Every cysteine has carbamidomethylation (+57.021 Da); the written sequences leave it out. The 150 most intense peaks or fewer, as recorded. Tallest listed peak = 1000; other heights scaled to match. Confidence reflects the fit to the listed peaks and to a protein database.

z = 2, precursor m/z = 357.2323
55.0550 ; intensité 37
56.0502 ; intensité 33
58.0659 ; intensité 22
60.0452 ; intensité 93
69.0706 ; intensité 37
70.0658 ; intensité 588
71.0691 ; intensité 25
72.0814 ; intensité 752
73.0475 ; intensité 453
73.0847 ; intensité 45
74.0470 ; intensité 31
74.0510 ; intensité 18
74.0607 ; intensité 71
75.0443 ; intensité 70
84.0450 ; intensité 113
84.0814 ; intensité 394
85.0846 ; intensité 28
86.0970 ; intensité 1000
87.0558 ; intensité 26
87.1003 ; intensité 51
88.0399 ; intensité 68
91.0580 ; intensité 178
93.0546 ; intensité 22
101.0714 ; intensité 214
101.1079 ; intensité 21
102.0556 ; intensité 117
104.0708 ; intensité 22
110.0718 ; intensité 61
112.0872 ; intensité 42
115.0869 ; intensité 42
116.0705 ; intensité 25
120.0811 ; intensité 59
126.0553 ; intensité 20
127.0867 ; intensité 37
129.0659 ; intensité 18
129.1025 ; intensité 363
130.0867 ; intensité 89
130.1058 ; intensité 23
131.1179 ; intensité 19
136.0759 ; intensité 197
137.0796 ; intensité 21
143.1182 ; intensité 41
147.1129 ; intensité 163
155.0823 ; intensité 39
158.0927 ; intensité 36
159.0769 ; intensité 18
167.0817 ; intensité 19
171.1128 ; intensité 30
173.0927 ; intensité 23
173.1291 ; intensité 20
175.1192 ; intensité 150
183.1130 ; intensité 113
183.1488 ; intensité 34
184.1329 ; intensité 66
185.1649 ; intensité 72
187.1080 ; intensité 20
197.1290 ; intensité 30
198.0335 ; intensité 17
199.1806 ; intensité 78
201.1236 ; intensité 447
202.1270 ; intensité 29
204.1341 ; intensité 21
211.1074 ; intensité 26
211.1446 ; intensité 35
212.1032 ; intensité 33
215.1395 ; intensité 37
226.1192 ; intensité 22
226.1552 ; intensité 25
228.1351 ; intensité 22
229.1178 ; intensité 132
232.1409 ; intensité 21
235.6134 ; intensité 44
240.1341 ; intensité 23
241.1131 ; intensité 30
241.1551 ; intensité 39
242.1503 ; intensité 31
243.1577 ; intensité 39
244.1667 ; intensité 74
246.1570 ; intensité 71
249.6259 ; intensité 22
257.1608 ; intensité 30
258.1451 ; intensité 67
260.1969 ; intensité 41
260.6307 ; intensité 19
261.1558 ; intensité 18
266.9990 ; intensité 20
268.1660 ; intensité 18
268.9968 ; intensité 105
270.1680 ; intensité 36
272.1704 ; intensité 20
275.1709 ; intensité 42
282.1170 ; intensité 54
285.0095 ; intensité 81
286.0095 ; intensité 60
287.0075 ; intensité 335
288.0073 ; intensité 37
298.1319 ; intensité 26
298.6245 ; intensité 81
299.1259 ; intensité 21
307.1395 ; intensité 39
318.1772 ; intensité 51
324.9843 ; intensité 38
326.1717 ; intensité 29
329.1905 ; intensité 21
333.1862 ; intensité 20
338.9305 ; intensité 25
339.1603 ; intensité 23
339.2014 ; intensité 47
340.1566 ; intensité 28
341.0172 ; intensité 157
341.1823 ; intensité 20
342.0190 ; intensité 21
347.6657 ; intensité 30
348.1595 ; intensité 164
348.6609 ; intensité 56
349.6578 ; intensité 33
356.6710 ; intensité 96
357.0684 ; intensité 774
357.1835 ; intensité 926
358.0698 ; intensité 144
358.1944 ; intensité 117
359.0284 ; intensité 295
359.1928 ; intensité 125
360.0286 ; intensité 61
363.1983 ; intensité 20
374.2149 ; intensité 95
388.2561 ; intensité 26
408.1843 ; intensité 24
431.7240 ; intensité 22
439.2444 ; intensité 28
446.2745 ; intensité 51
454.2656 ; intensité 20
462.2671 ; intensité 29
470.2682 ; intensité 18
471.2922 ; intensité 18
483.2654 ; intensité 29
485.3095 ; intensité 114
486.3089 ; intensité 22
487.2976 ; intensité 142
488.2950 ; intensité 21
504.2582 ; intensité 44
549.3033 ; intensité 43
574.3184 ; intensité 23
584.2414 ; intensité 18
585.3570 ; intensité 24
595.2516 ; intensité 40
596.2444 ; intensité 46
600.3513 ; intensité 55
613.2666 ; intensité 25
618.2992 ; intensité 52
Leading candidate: SIGVPIK
How sure: uncertain
Observed mass: 712.450 Da
Peaks accounted for: 60.0452 a1, 70.0658 imm(P), 71.0691 imm(P) 13C, 72.0814 imm(V), 73.0847 imm(V) 13C, 84.0814 imm(K-NH3), 85.0846 imm(K-NH3) 13C, 86.0970 imm(L/I), 87.1003 imm(L/I) 13C, 101.1079 imm(K), 129.1025 y1-H2O, 130.0867 y1-NH3, 130.1058 y1-H2O 13C, 147.1129 y1, 173.1291 a2, 183.1130 b2-H2O, 201.1236 b2, 202.1270 b2 13C, 240.1341 b3-H2O, 258.1451 b3, 260.1969 y2, 339.2014 b4-H2O, 454.2656 b5

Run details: The sample was taken from Homo sapiens. The sample: treatment: bait: biotinylated LINC00955 RNA probe. The protease used was trypsin. Run on Q Exactive HF, fragmented with HCD.